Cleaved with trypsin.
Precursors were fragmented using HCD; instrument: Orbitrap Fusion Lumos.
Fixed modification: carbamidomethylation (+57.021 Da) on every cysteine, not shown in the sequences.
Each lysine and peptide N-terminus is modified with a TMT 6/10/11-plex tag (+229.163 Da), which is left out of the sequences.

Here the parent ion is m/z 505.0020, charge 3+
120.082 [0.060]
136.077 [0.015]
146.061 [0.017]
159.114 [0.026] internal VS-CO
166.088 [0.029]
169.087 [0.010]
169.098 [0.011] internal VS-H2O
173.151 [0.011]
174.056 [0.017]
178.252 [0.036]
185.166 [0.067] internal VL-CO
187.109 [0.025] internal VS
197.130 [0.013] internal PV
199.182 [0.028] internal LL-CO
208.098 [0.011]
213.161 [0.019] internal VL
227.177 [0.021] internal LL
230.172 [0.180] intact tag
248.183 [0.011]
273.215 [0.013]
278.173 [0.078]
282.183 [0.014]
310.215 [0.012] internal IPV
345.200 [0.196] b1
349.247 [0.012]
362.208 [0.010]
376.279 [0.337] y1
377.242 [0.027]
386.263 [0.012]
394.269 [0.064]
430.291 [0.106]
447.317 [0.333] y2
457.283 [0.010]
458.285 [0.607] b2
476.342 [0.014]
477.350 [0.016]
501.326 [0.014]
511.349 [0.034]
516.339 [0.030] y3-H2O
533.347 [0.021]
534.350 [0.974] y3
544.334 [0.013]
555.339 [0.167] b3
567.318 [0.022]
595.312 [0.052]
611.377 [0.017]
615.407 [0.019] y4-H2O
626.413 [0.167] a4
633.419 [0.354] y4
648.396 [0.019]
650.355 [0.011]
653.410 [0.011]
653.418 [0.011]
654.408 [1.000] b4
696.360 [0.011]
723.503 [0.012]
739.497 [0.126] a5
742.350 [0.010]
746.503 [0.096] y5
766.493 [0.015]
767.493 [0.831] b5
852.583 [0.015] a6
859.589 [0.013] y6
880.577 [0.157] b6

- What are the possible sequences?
  DIPVLLVSAK (almost certain, 99%)

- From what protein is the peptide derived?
  Stage 0 sporulation protein A homolog (Dhaf_2918, B8FYL8), residues 72 to 81.

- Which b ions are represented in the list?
  b1, b2, b3, b4, b5 and b6.